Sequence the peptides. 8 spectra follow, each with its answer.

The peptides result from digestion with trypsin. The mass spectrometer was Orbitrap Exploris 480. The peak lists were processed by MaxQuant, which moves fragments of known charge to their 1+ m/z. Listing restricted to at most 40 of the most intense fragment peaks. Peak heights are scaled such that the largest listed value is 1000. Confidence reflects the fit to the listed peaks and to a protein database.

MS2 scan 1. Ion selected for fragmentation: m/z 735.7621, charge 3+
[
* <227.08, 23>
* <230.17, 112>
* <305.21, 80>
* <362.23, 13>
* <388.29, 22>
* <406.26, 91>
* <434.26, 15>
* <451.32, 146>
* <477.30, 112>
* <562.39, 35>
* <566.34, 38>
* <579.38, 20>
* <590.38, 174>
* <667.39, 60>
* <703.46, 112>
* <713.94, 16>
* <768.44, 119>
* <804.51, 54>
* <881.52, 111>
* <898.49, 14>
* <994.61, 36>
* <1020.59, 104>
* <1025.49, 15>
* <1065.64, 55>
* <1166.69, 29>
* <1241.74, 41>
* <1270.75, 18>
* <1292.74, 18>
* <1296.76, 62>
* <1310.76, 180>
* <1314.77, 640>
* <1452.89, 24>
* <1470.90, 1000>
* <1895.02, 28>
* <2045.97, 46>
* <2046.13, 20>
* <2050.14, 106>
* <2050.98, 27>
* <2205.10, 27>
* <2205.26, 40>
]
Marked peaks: 451.32 is y1, 579.38 is y3, 898.49 is y6, 434.26 is b1, 406.26 is a1, 2205.26 is p, 305.21 is tag ion
Interpretation: [TMTpro]-EQLK[TMTpro]AEGFDAGK[TMTpro]
Estimated confidence: 85%

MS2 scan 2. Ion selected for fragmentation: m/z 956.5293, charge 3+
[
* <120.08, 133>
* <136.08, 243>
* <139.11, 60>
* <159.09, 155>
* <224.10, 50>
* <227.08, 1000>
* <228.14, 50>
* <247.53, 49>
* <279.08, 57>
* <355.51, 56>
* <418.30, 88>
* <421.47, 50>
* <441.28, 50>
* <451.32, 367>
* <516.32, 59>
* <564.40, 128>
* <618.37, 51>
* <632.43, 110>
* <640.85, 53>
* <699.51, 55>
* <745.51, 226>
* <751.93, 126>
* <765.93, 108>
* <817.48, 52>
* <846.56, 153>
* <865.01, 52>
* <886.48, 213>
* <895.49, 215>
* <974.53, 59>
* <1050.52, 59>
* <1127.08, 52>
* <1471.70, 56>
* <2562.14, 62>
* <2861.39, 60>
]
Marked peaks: 451.32 is y1, 564.40 is y2, 418.30 is b1, 632.43 is b3, 745.51 is b4, 846.56 is b5, 136.08 is immonium Y
Interpretation: [TMTpro]-ILTITQGTYDGVLYNAEM[Oxidation]IK[TMTpro]
Estimated confidence: 90%

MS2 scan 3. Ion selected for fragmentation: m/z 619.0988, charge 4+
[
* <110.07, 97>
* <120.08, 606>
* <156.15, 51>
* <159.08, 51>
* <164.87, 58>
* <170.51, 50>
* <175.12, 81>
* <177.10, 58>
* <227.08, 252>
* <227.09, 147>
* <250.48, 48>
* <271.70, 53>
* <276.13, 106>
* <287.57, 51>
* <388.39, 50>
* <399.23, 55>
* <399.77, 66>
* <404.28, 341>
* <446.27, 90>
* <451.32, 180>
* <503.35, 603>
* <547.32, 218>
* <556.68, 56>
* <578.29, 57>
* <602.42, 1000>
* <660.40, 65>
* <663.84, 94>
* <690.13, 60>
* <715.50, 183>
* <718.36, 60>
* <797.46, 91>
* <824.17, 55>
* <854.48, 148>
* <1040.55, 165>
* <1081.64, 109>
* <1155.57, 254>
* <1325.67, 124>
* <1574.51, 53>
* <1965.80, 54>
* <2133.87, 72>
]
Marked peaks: 175.12 is y1, 446.27 is y4, 547.32 is y5, 660.40 is y6, 797.46 is y7, 399.23 is y7++, 854.48 is y8, 1040.55 is y10, 1155.57 is y11, 578.29 is y11++, 1325.67 is y13, 404.28 is b1, 503.35 is b2, 602.42 is b3, 715.50 is b4, 718.36 is y14-H2O++, 159.08 is TG internal, 276.13 is FQ internal, 110.07 is immonium H, 120.08 is immonium F
Interpretation: [TMTpro]-VVVITGFQGIDGEGHITTLGR
Estimated confidence: 99%

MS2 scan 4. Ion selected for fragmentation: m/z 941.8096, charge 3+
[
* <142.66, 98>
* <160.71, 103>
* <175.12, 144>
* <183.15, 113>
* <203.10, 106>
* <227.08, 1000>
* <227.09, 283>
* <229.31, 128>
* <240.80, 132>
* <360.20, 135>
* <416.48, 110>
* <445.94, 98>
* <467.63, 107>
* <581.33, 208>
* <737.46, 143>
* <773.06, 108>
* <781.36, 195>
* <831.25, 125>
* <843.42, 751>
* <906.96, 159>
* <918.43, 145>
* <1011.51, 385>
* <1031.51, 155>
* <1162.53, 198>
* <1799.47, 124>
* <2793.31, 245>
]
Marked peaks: 175.12 is y1, 781.36 is y6, 918.43 is y7, 1031.51 is y8, 1162.53 is y9, 906.96 is y15++, 581.33 is b2, 843.42 is b4, 1011.51 is b6
Interpretation: [TMTpro]-FEFDPAPPLETLMLHFC[Carbamidomethyl]GEIR
Estimated confidence: 90%

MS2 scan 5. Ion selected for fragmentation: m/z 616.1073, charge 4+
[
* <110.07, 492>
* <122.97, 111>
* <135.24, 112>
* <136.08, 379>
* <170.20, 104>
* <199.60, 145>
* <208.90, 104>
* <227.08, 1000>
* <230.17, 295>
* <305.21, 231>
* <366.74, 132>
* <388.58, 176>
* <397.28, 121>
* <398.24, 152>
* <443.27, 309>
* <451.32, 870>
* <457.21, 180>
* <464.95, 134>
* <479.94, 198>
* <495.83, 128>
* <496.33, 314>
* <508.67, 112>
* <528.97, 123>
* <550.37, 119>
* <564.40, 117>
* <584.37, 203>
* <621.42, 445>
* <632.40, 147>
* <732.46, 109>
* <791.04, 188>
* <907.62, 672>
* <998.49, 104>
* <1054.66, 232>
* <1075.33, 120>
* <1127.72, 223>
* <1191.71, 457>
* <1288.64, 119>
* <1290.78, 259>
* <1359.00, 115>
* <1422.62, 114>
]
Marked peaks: 451.32 is y1, 564.40 is y2, 621.42 is y3, 907.62 is b3, 1054.66 is b4, 1191.71 is b5, 732.46 is y4-NH3, 1127.72 is b5-CH4SO, 1290.78 is b6-CH4SO, 110.07 is immonium H, 136.08 is immonium Y, 305.21 is tag ion
Interpretation: [TMTpro]-K[TMTpro]AVM[Oxidation]HYTQEQGIK[TMTpro]
Estimated confidence: 99%

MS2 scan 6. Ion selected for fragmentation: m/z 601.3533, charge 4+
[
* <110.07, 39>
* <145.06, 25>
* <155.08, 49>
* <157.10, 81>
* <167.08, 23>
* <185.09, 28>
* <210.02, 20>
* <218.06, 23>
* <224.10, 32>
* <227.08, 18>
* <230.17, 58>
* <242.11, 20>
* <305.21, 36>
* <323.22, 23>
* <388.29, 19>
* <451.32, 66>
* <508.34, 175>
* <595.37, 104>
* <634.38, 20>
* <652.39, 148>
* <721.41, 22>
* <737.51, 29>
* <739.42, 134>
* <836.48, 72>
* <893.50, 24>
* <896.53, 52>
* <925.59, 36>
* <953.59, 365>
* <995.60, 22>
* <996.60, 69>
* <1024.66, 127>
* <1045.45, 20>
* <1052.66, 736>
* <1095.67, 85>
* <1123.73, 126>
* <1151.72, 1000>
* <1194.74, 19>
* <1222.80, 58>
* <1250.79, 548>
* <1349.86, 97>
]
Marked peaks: 451.32 is y1, 508.34 is y2, 595.37 is y3, 652.39 is y4, 739.42 is y5, 836.48 is y6, 893.50 is y7, 737.51 is b1, 953.59 is b3, 1052.66 is b4, 1151.72 is b5, 1250.79 is b6, 1349.86 is b7, 634.38 is y4-H2O, 721.41 is y5-H2O, 925.59 is a3, 1024.66 is a4, 1123.73 is a5, 1222.80 is a6, 145.06 is SG internal, 155.08 is GP internal, 157.10 is PS-CO internal, 167.08 is PS-H2O internal, 185.09 is PS internal, 218.06 is C[Carbamidomethyl]G internal, 224.10 is GPS-H2O internal, 242.11 is GPS internal, 305.21 is tag ion
Interpretation: [TMTpro]-K[TMTpro]SEVVVVC[Carbamidomethyl]GPSGSGK[TMTpro]
Estimated confidence: 99%

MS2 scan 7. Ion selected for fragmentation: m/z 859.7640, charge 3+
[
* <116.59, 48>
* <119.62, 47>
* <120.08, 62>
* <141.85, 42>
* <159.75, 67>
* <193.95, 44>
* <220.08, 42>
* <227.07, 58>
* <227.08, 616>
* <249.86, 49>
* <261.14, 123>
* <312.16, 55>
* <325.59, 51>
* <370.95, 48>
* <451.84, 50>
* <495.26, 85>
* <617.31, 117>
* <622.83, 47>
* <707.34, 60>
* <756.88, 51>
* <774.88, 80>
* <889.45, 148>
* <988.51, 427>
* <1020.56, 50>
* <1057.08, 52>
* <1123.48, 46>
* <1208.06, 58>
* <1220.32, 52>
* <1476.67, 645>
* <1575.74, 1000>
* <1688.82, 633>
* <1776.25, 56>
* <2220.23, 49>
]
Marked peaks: 261.14 is y2, 889.45 is b5, 988.51 is b6, 1476.67 is b10, 1575.74 is b11, 1688.82 is b12, 312.16 is DVP internal, 120.08 is immonium F
Interpretation: [TMTpro]-GFHQDVPM[Oxidation]EDVIIESAEVIE
Estimated confidence: 90%

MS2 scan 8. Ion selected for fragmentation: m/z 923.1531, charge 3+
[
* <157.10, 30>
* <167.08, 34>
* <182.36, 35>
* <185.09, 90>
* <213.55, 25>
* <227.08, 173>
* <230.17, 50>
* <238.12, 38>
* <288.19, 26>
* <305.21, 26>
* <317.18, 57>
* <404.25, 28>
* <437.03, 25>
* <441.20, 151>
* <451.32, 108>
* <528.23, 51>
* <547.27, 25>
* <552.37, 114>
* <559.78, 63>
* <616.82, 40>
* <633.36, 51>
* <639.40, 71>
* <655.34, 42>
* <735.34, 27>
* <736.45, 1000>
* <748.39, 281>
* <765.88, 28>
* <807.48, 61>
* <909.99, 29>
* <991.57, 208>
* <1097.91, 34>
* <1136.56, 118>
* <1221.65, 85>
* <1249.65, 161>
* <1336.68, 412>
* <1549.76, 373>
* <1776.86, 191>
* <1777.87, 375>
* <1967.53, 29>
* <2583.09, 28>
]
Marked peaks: 451.32 is y1, 552.37 is y2, 639.40 is y3, 736.45 is y4, 807.48 is y5, 404.25 is y5++, 991.57 is y7, 633.36 is b3, 317.18 is b3++, 748.39 is b4, 1136.56 is b7, 1249.65 is b8, 1336.68 is b9, 1776.86 is b13, 559.78 is b7-H2O++, 765.88 is b11-H2O++, 1221.65 is a8, 157.10 is SP-CO internal, 167.08 is SP-H2O internal, 185.09 is SP internal, 441.20 is PDLD internal, 305.21 is tag ion, 1777.87 is b13 isotope
Interpretation: [TMTpro]-RGDDWTTLSPDLDPSAPSTK[TMTpro]
Estimated confidence: 99%